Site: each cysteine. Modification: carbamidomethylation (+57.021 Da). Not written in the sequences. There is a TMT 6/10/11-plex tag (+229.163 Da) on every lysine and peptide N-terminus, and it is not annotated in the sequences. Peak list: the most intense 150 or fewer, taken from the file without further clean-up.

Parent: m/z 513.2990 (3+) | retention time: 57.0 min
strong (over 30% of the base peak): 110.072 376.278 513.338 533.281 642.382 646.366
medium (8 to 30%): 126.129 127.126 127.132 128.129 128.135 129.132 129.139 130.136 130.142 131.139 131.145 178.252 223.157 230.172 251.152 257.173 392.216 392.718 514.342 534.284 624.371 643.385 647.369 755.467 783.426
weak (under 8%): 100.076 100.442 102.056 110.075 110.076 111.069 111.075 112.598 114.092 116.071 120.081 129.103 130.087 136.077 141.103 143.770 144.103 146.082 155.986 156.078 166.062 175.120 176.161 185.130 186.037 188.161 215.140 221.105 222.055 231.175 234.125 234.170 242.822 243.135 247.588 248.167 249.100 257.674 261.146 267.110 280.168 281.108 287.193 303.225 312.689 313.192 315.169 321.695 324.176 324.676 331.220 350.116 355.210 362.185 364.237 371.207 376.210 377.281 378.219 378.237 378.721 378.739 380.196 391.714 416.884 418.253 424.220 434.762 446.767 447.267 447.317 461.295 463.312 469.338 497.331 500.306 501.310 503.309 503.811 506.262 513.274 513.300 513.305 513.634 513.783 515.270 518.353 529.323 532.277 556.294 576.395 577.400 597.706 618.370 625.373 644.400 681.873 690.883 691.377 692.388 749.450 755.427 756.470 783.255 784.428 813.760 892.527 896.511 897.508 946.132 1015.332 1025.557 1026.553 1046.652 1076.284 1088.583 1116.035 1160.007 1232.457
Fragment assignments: y1 +K = 376.278; y2²⁺ +H = 257.173; y3 +E = 642.382; y3²⁺ = 321.695; y4 +I = 755.467; y4²⁺ = 378.237; y5 +H = 892.527; y5²⁺ = 446.767; y6²⁺ +I = 503.309; b1 +T = 331.220; b2 +S = 418.253; b3 +D = 533.281; b4 +I = 646.366; b5 +H = 783.426; b5²⁺ = 392.216; b6 +I = 896.511; b7 +E = 1025.557; y3-H2O = 624.371; y3-H2O²⁺ = 312.689; b3-H2O = 515.270; a1 = 303.225; a4 = 618.370; a5 = 755.427; parent³⁺ = 513.300; int(IE-CO) = 215.140; int(IH-CO) = 223.157; int(IE) = 243.135; int(EH-H2O) = 249.100; int(IH) = 251.152; int(EH) = 267.110; int(HIE-H2O) = 362.185; int(IHI) = 364.237; int(HIE) = 380.196; E immonium = 102.056; H immonium = 110.072; intact tag = 230.172; reporter = 126.129; reporter = 127.126; reporter = 127.132; reporter = 128.129; reporter = 128.135; reporter = 129.132; reporter = 129.139; reporter = 130.136; reporter = 130.142; reporter = 131.139; reporter = 131.145; intact tag M+1 = 231.175; y2²⁺ M+1 = 257.674; y3-H2O²⁺ M+1 = 313.192; y1 M+1 = 377.281; y4²⁺ M+1 = 378.739; b5²⁺ M+1 = 392.718; y5²⁺ M+1 = 447.267; y6²⁺ M+1 = 503.811; b3 M+1 = 534.284; y3-H2O M+1 = 625.373; y3 M+1 = 643.385; b4 M+1 = 647.369; y4 M+1 = 756.470; b5 M+1 = 784.428; b6 M+1 = 897.508; b7 M+1 = 1026.553
Top hit: TSDIHIEHK [confident]
Chemical formula: C62[13C]8H114N16[15N]2O20
Calculated mass: 1536.8666 Da
Precursor mass error: +5.6 ppm
Bonds covered: 8 of 8
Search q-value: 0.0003
Precursor neutral mass: 1536.875 Da
Residues whose order the peaks leave open: none

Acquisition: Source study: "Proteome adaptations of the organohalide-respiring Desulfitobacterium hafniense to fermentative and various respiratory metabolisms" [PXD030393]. The origin of the sample is Desulfitobacterium hafniense DCB-2. Conditions of this sample: strain: DCB-2; material: cells; extract: OFF-Gel peptide fraction; fraction: 08. For digestion, trypsin was used. Mass spectrometer Orbitrap Fusion Lumos, fragmentation HCD.